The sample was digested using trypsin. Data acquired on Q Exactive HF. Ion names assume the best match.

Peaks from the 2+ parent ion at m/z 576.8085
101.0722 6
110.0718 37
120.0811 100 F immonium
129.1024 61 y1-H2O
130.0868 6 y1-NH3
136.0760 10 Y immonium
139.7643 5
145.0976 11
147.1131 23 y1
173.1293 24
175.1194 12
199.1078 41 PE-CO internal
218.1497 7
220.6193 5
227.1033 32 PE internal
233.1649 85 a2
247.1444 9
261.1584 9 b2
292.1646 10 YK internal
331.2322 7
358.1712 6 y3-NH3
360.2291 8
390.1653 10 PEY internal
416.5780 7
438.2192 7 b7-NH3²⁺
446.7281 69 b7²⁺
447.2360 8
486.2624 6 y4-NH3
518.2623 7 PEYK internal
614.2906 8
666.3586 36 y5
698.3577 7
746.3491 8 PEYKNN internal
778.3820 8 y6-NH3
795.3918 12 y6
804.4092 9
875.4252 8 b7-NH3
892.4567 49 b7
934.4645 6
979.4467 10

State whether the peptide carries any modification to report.
No, none to report.

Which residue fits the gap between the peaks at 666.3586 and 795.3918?
A residue mass of 129.0426, that of glutamate (E), matches the observed gap of 129.0332.

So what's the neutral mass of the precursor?
1151.602 Da, where the mass equals 2 times (m/z − 1.00728).

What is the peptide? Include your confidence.
LFPEYKNNK
How sure: near certain, 98%

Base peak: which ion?
The peak at m/z 120.0811 is the ion F immonium, which here means the immonium ion of phenylalanine.

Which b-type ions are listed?
b2 and b7.

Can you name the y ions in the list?
y1, y5 and y6.